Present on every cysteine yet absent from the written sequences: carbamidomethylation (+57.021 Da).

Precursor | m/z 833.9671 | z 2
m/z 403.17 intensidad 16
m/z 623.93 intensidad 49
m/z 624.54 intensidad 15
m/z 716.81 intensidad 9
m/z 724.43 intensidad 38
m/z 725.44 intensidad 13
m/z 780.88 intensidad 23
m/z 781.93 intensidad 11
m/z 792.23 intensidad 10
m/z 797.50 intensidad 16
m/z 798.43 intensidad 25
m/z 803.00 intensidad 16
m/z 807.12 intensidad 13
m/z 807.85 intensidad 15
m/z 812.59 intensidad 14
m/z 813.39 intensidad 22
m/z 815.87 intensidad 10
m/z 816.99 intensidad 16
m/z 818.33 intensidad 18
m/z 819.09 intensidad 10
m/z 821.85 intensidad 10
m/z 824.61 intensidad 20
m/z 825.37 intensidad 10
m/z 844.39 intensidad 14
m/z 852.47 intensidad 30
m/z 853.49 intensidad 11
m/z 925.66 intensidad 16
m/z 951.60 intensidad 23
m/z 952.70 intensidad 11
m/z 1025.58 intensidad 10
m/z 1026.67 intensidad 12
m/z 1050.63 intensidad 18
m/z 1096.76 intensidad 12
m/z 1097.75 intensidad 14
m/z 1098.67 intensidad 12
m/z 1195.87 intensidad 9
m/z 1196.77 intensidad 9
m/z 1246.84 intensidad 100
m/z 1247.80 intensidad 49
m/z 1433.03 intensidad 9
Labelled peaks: y7 (724.43) | y8 +Q (852.47) | y9 +V (951.60) | y10 +V (1050.63) | y12 +PV (1246.84) | y12++ (623.93) | b4-H2O (403.17) | b8-H2O (797.50) | y7 isotope (725.44) | y8 isotope (853.49) | y9 isotope (952.70) | y12 isotope (1247.80)
Suggested sequence: YASVPVVVQPNAGLPR 90%
Formula: C76H123N21O21
Monoisotopic mass: 1665.9202 Da
Mass error: -0.4 ppm
Share of listed intensity explained: 49%
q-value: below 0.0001
Measured neutral mass: 1665.920 Da
Order not shown by the fragments: Y1-V4, P5-V6, P10-R16

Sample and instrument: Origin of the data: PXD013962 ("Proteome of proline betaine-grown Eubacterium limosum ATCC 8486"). Source organism: Eubacterium limosum. The sample: strain: ATCC 8486; material: cells; medium: defined medium with 50 mM proline betaine; treatment: growth substrate proline betaine. The proteins had been digested by trypsin. These spectra were measured on Orbitrap Fusion. MS2 resolution: low (0.5 m/z tolerance).